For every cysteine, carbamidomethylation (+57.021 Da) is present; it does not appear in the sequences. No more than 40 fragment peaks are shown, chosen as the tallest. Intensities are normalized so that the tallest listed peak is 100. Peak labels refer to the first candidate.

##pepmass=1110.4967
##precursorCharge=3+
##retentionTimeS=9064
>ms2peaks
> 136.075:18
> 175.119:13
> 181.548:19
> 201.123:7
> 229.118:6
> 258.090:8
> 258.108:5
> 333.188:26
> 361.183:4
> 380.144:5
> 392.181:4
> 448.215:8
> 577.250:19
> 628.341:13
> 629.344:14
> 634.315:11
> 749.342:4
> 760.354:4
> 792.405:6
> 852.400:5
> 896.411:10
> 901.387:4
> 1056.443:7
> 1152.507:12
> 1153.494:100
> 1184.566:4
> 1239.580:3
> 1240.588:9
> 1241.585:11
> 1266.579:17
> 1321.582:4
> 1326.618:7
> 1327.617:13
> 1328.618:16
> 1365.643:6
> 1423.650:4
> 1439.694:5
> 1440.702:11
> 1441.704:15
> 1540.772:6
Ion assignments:
175.119: y1 +R
333.188: y3 +SA
448.215: y4 +N(+0.98)
634.315: y6 +SV
749.342: y7 +D
896.411: y8 +F
1056.443: y9 +C
1153.494: y10 +P
577.250: y10(2+)
1266.579: y11 +I
1365.643: y12 +V
852.400: b8
1321.582: b12
901.387: b16(2+)
258.090: int. PC
258.108: int. QE
380.144: int. YTD
136.075: immonium Y
Top hit: GMQELGVHPDQETYTDYVIPCFDSVN(+0.98)SAR
Confidence in the match: fairly confident
Mods: deamidation on N26
Calculated mass: 3328.4653 Da
Mass error: +0.9 ppm
Bond coverage: 13 of 28
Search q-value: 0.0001
Taxon: Homo sapiens
Precursor neutral mass: 3328.468 Da

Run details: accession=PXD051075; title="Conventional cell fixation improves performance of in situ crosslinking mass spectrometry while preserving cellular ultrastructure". Species listed for the study: Escherichia coli and Homo sapiens. Recorded for this sample: strain: A549; material: cells; treatment: no fixation; dose: 1 mM labeling reagent; time: 30 min labeling; medium: Ham's F-12K with 10% FBS. Proteolytic enzyme: trypsin. Instrument: Orbitrap Eclipse; fragmentation: HCD.